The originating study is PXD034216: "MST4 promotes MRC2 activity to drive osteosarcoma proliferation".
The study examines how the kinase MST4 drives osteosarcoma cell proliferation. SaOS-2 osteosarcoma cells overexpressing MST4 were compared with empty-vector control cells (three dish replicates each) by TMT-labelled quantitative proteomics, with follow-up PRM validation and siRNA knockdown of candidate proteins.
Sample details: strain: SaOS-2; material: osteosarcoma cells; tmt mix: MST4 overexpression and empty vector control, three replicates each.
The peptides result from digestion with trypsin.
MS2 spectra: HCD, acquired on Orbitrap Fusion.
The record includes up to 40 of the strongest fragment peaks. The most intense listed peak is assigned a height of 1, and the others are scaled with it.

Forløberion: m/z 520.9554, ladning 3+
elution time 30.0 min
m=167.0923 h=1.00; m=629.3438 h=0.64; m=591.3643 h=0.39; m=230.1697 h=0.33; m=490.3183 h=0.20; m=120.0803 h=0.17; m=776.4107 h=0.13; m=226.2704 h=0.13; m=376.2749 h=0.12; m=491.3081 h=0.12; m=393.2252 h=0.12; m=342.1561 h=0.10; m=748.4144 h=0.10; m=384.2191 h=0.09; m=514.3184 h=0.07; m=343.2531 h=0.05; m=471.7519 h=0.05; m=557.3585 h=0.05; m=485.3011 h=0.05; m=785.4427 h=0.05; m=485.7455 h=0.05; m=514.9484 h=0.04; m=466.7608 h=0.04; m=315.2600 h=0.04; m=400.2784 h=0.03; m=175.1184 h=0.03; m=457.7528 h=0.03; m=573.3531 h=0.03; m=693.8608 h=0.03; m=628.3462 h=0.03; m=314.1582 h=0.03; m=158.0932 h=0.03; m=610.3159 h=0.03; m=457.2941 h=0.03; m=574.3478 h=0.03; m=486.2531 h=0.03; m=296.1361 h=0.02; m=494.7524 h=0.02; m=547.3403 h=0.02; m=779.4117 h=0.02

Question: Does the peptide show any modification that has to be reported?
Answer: Yes: a TMT 6/10/11-plex tag on the N-terminus, carbamidomethylation on H6 and a TMT 6/10/11-plex tag on K9.

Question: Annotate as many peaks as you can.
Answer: {"120.0803": "imm F", "230.1697": "tag ion", "296.1361": "int(H(+57.02)T)", "314.1582": "int(FH(+57.02)-CO)", "315.2600": "a(1)", "342.1561": "int(FH(+57.02))", "343.2531": "b(1)", "376.2749": "y(1)", "384.2191": "y(4)-H2O++", "393.2252": "y(4)++", "400.2784": "b(2)", "457.7528": "y(5)-H2O++", "466.7608": "y(5)++", "485.7455": "b(6)++", "490.3183": "y(2)", "514.3184": "b(3)", "514.9484": "p-H2O+++", "573.3531": "y(3)-H2O", "591.3643": "y(3)", "629.3438": "b(4)", "748.4144": "a(5)", "776.4107": "b(5)", "785.4427": "y(4)"}

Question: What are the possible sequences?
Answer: (+229.16)-LGNDFH(+57.02)TNK(+229.16), probability 90%

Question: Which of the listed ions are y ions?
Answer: y1, y2, y3, y4 and y5.

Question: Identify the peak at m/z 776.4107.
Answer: That's b(5) at m/z 776.4107, in other words the first 5 residues (LGNDF), charge 1+.

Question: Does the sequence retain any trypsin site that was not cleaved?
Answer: Missed cleavages: none.

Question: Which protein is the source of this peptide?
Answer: Small ribosomal subunit protein eS17 (RPS17, P08708), residues 24 to 32.